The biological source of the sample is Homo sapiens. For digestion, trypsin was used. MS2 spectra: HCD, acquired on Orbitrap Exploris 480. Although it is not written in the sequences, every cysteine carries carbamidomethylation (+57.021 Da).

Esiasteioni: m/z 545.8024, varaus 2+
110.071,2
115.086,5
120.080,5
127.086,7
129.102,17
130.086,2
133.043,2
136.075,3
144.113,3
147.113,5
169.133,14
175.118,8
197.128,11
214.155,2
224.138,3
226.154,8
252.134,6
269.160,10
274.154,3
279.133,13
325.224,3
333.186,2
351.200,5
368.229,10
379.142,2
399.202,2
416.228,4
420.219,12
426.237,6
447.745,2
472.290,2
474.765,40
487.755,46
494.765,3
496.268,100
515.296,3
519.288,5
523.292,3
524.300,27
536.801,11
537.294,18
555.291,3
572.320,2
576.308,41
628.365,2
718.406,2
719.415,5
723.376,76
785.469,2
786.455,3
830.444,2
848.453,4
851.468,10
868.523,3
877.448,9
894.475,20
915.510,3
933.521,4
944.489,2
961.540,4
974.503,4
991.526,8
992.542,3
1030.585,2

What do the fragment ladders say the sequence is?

The precursor m/z of 545.8024 at charge 2+ translates to a neutral mass of 1089.590 Da.

y-ion ladder, read starting at the C-terminus, from H2O plus a proton (19.018):
y1 175.118: +156.100 = R
y3 333.186: +158.068 = a gap that fits A + S, or G + T (order open)
y4 420.219: +87.033 = S
y5 519.288: +99.069 = V
y6 576.308: +57.020 = G
y7 723.376: +147.068 = F
y8 894.475: +171.099 = K(+43.01)
y9 991.526: +97.051 = P
Gap between the last y ion and the whole peptide (MH+): 99.07 = V

b ladder (N-terminus first), start = proton (1.007):
b2 197.128: +196.121 = a gap that fits P + V (order open)
b3 368.229: +171.101 = K(+43.01)
b4 515.296: +147.067 = F
b5 572.320: +57.024 = G

That gives VPK[+43.0058]FGVS<158.068>R; these steps do not settle the rest.

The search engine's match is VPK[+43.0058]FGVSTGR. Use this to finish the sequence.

158.068: TG, 158.069 by calculation
Calculated mass 1089.593 Da; observed 1089.590 Da.

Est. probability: 90%
Assignments: y1 +R (175.12), y3 +TG (333.19), y4 +S (420.22), y5 +V (519.29), y6 +G (576.31), y7 +F (723.38), y8 +K[+43.0058] (894.48), y8^2+ (447.75), y9 +P (991.53), y9^2+ (496.27), b2 +VP (197.13), b3 +K[+43.0058] (368.23), b4 +F (515.30), b5 +G (572.32), y8-17 (877.45), y9-17 (974.50), y9-17^2+ (487.76), b3-17 (351.20), b5-17 (555.29), a2 (169.13), precursor-18^2+ (536.80), precursor-17^2+ (537.29), PK[+43.0058] internal (269.16), PK[+43.0058]F internal (416.23), immonium F (120.08)